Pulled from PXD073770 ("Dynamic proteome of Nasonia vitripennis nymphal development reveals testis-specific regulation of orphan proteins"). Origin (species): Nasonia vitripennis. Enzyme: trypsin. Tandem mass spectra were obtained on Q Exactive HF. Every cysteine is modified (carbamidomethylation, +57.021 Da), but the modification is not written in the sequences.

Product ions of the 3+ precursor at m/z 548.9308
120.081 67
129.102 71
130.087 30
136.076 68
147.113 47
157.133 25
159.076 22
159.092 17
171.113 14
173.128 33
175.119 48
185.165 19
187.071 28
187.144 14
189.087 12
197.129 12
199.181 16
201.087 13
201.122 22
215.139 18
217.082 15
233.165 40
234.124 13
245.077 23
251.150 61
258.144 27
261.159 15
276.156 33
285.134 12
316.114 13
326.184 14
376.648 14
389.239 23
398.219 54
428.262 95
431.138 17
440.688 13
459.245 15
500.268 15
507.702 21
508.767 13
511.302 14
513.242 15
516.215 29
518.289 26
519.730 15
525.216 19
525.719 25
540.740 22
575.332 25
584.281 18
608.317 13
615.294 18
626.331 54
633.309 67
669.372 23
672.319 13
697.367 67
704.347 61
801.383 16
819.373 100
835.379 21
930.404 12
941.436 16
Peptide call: IHFLDAEDADEIEK
Conf.: 99%
Mods: none
Elemental formula: C72H109N17O27
Error: +1.6 ppm
Bond coverage: 11 of 13
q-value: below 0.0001
Protein match: RNA helicase (A0A7M7QBS9)
Position in protein: 460-473
Stretches of unproven order: I1-H2, D10-E11
What each peak is: 120.08 = Imm-F | 129.10 = y1-H2O | 130.09 = y1-NH3 | 147.11 = y1 | 159.08 = int. DA-CO | 187.07 = int. DA | 201.09 = int. AE | 217.08 = int. ED-CO | 233.17 = int. FL-CO | 245.08 = int. ED | 251.15 = b2 | 258.14 = y2-H2O | 261.16 = int. FL | 276.16 = y2 | 285.13 = int. HF | 316.11 = int. DAE | 389.24 = y3 | 398.22 = b3 | 431.14 = int. DAED | 500.27 = y4-H2O | 511.30 = b4 | 513.24 = int. HFLD | 608.32 = b5-H2O | 615.29 = y5-H2O | 626.33 = b5 | 633.31 = y5 | 669.37 = a6 | 697.37 = b6 | 704.35 = y6 | 819.37 = y7 | 930.40 = y8-H2O | 941.44 = b8